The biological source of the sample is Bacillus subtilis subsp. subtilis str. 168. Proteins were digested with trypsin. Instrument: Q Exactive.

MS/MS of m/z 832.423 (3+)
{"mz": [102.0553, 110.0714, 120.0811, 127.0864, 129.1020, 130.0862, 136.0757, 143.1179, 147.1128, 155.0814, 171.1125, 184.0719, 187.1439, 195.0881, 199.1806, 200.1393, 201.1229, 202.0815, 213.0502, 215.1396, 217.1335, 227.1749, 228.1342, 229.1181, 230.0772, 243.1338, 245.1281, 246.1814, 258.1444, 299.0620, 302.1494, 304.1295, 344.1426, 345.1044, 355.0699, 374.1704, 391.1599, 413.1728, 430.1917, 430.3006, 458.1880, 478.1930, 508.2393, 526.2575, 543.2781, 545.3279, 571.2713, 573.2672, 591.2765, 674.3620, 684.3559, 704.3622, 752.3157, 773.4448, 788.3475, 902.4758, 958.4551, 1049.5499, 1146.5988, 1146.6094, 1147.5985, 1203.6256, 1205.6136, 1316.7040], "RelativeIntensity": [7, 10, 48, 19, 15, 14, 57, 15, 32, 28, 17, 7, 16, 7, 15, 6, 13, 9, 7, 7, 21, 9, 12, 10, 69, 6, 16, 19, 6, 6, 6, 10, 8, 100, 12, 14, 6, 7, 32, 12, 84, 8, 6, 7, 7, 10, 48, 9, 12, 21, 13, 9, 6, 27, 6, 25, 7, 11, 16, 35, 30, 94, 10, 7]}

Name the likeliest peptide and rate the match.
NDDIIISSGYTIGPFEVEDALVK (confidence 0.99)

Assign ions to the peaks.
ion	m/z
y1	147.1128
y2	246.1814
y4	430.3006
y5	545.3279
y7	773.4448
y8	902.4758
y9	1049.5499
y10	1146.6094
y11	1203.6256
y12	1316.7040
b2	230.0772
b3	345.1044
b4	458.1880
b5	571.2713
b6	684.3559
y1-18	129.1020
y1-17	130.0862
b2-17	213.0502
a2	202.0815
a4	430.1917
a5	543.2781
internal GP-28	127.0864
internal IG-28	143.1179
internal GP	155.0814
internal IG	171.1125
internal TI-28	187.1439
internal II-28	199.1806
internal IS	201.1229
internal TI	215.1396
internal PF-28	217.1335
internal II	227.1749
internal DI	229.1181
internal PF	245.1281
internal GPF	302.1494
internal DDI	344.1426
internal PFE	374.1704
imm E	102.0553
imm F	120.0811
imm Y	136.0757